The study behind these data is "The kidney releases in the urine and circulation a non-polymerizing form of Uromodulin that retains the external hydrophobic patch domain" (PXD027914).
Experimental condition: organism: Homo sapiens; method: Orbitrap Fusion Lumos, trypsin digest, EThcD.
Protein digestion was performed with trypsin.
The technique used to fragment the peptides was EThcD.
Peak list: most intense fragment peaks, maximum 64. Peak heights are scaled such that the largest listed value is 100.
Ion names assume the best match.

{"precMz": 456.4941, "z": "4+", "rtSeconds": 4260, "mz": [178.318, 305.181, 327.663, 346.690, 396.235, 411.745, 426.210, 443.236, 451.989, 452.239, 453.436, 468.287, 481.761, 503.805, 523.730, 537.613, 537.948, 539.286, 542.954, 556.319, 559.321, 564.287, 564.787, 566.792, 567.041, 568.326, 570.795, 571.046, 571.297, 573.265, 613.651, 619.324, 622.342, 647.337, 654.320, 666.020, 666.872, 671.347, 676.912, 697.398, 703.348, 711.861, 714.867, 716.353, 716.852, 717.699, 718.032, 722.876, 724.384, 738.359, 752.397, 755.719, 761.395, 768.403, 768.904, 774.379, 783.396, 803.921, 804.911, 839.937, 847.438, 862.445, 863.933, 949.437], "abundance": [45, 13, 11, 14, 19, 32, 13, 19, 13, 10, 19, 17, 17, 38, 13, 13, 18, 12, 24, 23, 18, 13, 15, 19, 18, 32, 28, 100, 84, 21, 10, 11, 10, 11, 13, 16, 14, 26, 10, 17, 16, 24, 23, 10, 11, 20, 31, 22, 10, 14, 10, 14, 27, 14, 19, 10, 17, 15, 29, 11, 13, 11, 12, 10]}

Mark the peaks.
305.18 y3 +ASK
722.88 y13^2+
862.45 z8
564.29 z10^2+ +QH
671.35 z12^2+ +LT
714.87 z13^2+ +S
783.40 z14^2+ +H
839.94 z15^2+ +L
703.35 b13^2+
396.24 c4
697.40 c7 +SLT
481.76 c9^2+ +QH
647.34 c12^2+ +LAM[Oxidation]
711.86 c13^2+ +E
768.40 c14^2+ +L
803.92 c15^2+ +A
847.44 c16^2+ +S
451.99 parent-18^4+
452.24 parent-17^4+
564.79 z10^2+ M+1
768.90 c14^2+ M+1

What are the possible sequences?
AGLHSLTQHLAM[Oxidation]ELASK - confident, 99%

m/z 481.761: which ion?
The ion at m/z 481.761 is c9^2+, corresponding to the first 9 residues (AGLHSLTQH), charge 2+.